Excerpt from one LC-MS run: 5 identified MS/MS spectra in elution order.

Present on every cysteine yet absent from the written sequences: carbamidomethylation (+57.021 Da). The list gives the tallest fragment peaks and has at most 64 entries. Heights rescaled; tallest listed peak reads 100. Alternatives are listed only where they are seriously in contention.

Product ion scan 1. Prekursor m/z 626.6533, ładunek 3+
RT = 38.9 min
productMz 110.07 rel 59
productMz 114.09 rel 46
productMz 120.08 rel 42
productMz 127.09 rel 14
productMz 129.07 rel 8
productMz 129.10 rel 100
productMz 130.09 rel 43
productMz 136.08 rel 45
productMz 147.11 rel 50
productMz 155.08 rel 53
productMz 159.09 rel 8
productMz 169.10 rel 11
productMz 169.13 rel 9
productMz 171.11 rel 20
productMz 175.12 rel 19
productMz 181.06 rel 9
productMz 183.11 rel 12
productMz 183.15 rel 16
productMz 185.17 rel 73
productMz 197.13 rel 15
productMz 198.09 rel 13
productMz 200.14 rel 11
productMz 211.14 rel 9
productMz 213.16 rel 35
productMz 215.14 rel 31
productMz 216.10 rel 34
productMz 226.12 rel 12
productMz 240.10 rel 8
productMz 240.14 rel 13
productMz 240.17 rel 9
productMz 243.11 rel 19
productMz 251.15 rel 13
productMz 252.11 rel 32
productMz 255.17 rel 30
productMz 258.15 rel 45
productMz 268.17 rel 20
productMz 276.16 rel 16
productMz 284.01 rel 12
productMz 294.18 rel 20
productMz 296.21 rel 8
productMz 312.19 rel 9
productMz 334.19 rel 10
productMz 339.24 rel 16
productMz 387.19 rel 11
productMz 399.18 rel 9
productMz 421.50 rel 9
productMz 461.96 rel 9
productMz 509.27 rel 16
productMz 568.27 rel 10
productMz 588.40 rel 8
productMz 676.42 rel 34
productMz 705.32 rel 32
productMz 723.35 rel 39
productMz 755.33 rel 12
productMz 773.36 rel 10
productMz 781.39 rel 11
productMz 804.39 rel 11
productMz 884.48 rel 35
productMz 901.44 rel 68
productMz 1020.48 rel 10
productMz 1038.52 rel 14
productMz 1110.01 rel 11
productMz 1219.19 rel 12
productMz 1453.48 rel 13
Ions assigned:
imm H: 110.07
a1: 114.09
y1-H2O: 129.10
y1-NH3: 130.09
imm Y: 136.08
y1: 147.11
b2: 255.17
y2-H2O: 258.15
y2: 276.16
b3-H2O: 294.18
b3: 312.19
y3-H2O: 387.19
b5-H2O: 509.27
y4: 568.27
y5: 705.32
y6: 804.39
y7: 901.44
y8-H2O: 1020.48
Sequence: [Acetyl]-VLGSQEALHPVHYEEK
Probability: 99%
Alternatives: none
Modified residues: acetylation on the N-terminus | Theoretical neutral mass: 1876.9319 Da | Precursor mass error: +3.3 ppm | Protein's organism: Homo sapiens | Stretches of unproven order: V1-L2, S4-H9, Y13-E14

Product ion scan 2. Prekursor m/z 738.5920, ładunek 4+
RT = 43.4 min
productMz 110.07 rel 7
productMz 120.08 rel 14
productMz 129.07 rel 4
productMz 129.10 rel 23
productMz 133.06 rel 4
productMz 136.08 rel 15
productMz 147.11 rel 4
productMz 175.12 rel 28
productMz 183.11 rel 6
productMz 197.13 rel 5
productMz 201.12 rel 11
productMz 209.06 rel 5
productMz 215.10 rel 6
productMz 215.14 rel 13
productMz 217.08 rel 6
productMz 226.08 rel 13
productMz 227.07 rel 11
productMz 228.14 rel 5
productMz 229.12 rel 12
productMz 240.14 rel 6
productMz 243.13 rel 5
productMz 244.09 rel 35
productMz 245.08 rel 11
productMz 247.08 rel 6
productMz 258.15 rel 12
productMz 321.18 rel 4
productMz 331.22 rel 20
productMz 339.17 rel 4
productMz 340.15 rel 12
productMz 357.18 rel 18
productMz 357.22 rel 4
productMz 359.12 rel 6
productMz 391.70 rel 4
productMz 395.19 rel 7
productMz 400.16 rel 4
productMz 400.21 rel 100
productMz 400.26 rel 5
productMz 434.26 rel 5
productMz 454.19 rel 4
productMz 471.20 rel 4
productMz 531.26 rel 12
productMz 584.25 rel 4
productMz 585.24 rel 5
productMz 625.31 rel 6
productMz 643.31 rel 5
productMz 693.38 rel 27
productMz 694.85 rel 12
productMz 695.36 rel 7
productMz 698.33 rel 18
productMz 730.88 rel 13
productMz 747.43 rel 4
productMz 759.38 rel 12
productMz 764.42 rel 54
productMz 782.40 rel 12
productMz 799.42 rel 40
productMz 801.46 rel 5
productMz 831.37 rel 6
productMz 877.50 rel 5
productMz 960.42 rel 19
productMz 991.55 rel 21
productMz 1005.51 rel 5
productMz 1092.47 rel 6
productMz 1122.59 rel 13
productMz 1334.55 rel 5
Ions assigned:
imm F: 120.08
y1: 175.12
EV-CO internal: 201.12
VD internal: 215.10
EL-CO internal: 215.14
TD internal: 217.08
DE-H2O internal: 227.07
QV internal: 228.14
EV internal: 229.12
b2-H2O: 240.14
EL internal: 243.13
DQ internal: 244.09
DE internal: 245.08
MD internal: 247.08
b2: 258.15
y2: 331.22
QVE-H2O internal: 339.17
QVE internal: 357.18
b3: 357.22
y6-NH3^2+: 391.70
y6^2+: 400.21
y8^2+: 531.26
PNQER internal: 625.31
y11^2+: 694.85
y12^2+: 759.38
y6-NH3: 782.40
y6: 799.42
b7: 831.37
b8: 960.42
b11: 1334.55
Sequence: KEVEETDEMDQVELVDFDPNQERR selected as M+1
Probability: 90%
Alternatives: none
Modified residues: none | Theoretical neutral mass: 2949.3298 Da | Protein's organism: Homo sapiens | Stretches of unproven order: K1-E2, E4-D7, M9-Q11, L14-D16, F17-D18, P19-E22

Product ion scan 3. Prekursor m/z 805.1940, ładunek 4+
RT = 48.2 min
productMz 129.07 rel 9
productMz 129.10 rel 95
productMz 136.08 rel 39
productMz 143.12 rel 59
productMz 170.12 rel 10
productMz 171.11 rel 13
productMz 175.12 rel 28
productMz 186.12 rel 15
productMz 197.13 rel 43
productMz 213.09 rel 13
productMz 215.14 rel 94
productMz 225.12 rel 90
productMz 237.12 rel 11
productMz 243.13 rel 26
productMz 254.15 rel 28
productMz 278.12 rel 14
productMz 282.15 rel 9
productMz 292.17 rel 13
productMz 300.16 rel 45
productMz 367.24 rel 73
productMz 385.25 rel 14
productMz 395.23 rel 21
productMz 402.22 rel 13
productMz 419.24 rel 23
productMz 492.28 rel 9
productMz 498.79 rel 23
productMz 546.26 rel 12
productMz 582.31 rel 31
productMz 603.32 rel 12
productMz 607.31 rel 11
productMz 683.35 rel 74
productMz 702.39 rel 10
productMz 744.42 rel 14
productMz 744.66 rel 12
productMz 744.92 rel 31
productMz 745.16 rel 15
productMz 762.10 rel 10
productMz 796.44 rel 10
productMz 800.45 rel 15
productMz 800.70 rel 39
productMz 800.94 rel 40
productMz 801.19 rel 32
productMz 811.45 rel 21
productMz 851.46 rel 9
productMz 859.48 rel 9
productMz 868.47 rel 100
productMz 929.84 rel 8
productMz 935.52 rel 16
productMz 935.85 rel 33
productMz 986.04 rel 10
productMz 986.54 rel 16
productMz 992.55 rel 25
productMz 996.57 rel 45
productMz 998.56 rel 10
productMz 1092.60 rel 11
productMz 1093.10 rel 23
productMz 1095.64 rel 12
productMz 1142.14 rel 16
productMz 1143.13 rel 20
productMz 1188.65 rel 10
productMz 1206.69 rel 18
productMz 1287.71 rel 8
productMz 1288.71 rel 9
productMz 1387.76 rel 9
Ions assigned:
imm Y: 136.08
LG-CO internal: 143.12
LG internal: 171.11
y1: 175.12
KG internal: 186.12
a2: 215.14
b2-H2O: 225.12
b2: 243.13
b3-H2O: 282.15
YK internal: 292.17
b3: 300.16
b4-H2O: 395.23
y3-NH3: 402.22
y3: 419.24
TYKV internal: 492.28
y8^2+: 498.79
y4: 582.31
y5: 683.35
y6: 811.45
y7: 868.47
y16^2+: 986.04
y16^2+ M+1: 986.54
y8: 996.57
y18^2+: 1092.60
y18^2+ M+1: 1093.10
y9: 1095.64
y19^2+: 1142.14
y21^2+: 1287.71
Sequence: ELGIETYKVNVSERLVQYVKGKTYPFR selected as M+1
Probability: 90%
Alternatives: none
Modified residues: none | Theoretical neutral mass: 3215.7343 Da | Protein's organism: Homo sapiens | Stretches of unproven order: E1-L2, I4-T6, Y7-K8, N10-V11, S12-Y18, P25-F26

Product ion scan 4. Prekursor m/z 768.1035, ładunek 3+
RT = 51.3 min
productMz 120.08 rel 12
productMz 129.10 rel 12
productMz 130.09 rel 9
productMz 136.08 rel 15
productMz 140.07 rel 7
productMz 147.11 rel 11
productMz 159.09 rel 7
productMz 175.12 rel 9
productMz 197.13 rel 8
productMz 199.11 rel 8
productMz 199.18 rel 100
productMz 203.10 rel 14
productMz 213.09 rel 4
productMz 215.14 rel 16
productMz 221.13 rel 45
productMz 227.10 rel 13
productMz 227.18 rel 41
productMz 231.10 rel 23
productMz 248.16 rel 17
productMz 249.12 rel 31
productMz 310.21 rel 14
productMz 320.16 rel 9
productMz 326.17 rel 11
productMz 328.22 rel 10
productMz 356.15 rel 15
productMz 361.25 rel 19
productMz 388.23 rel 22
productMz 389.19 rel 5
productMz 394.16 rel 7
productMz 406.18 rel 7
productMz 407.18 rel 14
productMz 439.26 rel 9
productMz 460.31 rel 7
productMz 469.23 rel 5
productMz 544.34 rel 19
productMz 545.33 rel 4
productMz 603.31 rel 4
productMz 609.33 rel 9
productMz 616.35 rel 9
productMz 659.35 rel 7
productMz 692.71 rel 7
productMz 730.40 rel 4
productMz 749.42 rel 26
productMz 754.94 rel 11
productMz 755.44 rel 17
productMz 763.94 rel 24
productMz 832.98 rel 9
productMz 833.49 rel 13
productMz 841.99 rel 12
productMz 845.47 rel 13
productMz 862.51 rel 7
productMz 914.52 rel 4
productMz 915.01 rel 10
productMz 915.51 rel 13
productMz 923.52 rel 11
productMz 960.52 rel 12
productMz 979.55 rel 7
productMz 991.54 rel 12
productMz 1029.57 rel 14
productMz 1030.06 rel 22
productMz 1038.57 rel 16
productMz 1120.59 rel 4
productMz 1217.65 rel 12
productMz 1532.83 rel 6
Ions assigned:
imm Y: 136.08
y1: 175.12
LT-H2O internal: 197.13
a2: 199.18
TE-CO internal: 203.10
TE-H2O internal: 213.09
LT internal: 215.14
b2: 227.18
TE internal: 231.10
b3-H2O: 310.21
YGV internal: 320.16
b3: 328.22
y4: 388.23
TEY internal: 394.16
b4-H2O: 439.26
y5: 544.34
y6: 659.35
y19^3+: 692.71
y14-H2O^2+: 754.94
y14-NH3^2+: 755.44
y14^2+: 763.94
y16-H2O^2+: 832.98
y16-H2O^2+ M+1: 833.49
y16^2+: 841.99
y17-H2O^2+: 914.52
y17-NH3^2+: 915.01
y17-NH3^2+ M+1: 915.51
y17^2+: 923.52
y19-NH3^2+: 1030.06
y19^2+: 1038.57
Sequence: LLTEYGVSVLVLEARDRVGGR
Probability: 90%
Alternatives: none
Modified residues: none | Theoretical neutral mass: 2301.2805 Da | Precursor mass error: +3.6 ppm | Protein's organism: Homo sapiens | Stretches of unproven order: G6-V7, S8-R15, V18-G20

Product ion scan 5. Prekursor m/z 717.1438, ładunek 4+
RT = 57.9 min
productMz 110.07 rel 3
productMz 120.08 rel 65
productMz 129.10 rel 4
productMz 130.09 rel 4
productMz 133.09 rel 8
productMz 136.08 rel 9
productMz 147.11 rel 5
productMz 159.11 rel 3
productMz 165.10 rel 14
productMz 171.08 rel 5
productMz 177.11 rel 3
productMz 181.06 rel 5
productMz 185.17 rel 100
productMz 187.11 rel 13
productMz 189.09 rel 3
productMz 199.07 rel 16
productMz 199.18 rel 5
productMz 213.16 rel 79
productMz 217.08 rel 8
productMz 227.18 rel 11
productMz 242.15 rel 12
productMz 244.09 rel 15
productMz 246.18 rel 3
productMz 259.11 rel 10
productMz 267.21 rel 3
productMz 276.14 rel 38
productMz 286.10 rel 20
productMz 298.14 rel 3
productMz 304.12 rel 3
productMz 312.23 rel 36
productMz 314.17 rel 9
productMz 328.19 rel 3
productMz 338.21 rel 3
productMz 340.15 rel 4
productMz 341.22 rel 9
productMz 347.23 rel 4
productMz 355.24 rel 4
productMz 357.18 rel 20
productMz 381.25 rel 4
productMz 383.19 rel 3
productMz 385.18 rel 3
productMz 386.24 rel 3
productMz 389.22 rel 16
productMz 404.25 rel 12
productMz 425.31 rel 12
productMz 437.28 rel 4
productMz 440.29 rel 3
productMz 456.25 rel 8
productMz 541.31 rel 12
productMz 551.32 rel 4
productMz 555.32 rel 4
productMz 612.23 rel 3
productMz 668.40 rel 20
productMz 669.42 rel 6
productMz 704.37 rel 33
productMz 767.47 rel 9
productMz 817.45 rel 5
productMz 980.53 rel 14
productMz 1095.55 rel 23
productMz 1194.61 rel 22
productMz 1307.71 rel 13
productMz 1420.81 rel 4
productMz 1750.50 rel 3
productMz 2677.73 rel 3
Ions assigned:
imm H: 110.07
imm F: 120.08
y1-H2O: 129.10
y1-NH3: 130.09
imm Y: 136.08
y1: 147.11
VS-CO internal: 159.11
a2: 185.17
VS internal: 187.11
SE-CO internal: 189.09
SE-H2O internal: 199.07
LL-CO internal: 199.18
b2: 213.16
SE internal: 217.08
LL internal: 227.18
LQ internal: 242.15
QD internal: 244.09
y2: 246.18
FQ internal: 276.14
SES-H2O internal: 286.10
SES internal: 304.12
b3: 312.23
LVD internal: 328.19
VLQ internal: 341.22
y3: 347.23
QLL internal: 355.24
LQD internal: 357.18
y4-H2O: 386.24
FQL internal: 389.22
y4: 404.25
b4: 425.31
VLQD internal: 456.25
y5: 541.31
b6: 668.40
y6: 704.37
b7: 767.47
y7: 817.45
y8: 980.53
y9: 1095.55
y10: 1194.61
y11: 1307.71
Sequence: VIVLQDVSESVFQLLVDYIYHGTVK selected as M+1
Probability: 90%
Alternatives: none
Modified residues: none | Theoretical neutral mass: 2863.5371 Da | Protein's organism: Homo sapiens | Stretches of unproven order: V1-I2, Q5-D6, S8-L14

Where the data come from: Source species: Homo sapiens. The protein sample was treated with trypsin for digestion. The method of fragmentation was HCD.